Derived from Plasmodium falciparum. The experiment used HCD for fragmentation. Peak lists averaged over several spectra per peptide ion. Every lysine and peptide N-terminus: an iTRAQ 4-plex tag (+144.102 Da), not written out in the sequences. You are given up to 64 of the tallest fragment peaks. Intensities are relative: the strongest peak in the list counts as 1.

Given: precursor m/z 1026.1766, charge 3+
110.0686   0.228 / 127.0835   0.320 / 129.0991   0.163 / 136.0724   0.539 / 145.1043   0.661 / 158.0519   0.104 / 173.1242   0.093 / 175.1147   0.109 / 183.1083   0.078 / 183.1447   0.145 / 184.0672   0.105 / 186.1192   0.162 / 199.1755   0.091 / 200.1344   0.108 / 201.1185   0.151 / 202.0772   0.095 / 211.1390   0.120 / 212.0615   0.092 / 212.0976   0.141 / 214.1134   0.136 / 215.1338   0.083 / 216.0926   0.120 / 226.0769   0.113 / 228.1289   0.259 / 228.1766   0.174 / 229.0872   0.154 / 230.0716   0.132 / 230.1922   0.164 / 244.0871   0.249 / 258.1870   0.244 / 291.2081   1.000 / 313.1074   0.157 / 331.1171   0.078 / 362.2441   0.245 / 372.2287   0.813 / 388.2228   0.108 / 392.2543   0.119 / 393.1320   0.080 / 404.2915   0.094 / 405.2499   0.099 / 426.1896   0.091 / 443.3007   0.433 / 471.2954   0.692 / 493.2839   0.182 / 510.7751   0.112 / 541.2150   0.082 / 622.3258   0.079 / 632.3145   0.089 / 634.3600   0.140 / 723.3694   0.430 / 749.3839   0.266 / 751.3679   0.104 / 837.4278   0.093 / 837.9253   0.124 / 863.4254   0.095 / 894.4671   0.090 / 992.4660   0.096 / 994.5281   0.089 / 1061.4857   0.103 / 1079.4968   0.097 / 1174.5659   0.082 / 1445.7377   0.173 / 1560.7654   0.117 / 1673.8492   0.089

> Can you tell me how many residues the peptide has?
23 residues.

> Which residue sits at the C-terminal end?
K = lysine.

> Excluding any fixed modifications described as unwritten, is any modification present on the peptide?
Affirmative: phosphorylation on S14.

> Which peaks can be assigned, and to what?
291.2081: y1 +K; 362.2441: y2 +A; 493.2839: y3 +M; 622.3258: y4 +E; 751.3679: y5 +E; 510.7751: y7 2+ +LR; 632.3145: y9 2+ +NE; 258.1870: b1 +I; 372.2287: b2 +N; 471.2954: b3 +V; 634.3600: b4 +Y; 749.3839: b5 +D; 863.4254: b6 +N; 992.4660: b7 +E; 1079.4968: b8 +S; 1445.7377: y11-H3PO4; 723.3694: y11-H3PO4 2+; 1560.7654: y12-H3PO4; 1673.8492: y13-H3PO4; 837.4278: y13-H3PO4 2+; 1061.4857: b8-H2O; 1174.5659: b9-H2O; 230.1922: a1; 443.3007: a3; 173.1242: int(SL-CO); 183.1083: int(SL-H2O); 186.1192: int(NV-CO); 201.1185: int(SL); 202.0772: int(DN-CO); 214.1134: int(NV); 216.0926: int(NE-CO); 226.0769: int(NE-H2O); 230.0716: int(DN); 244.0871: int(NE); 313.1074: int(NES-H2O); 331.1171: int(NES); 393.1320: int(YDN); 136.0724: imm(Y); 145.1043: tag ion; 837.9253: y13-H3PO4 2+ iso1

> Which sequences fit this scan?
INVYDNESLLLDLS[+79.9663]NELREEMAK
How sure: 0.99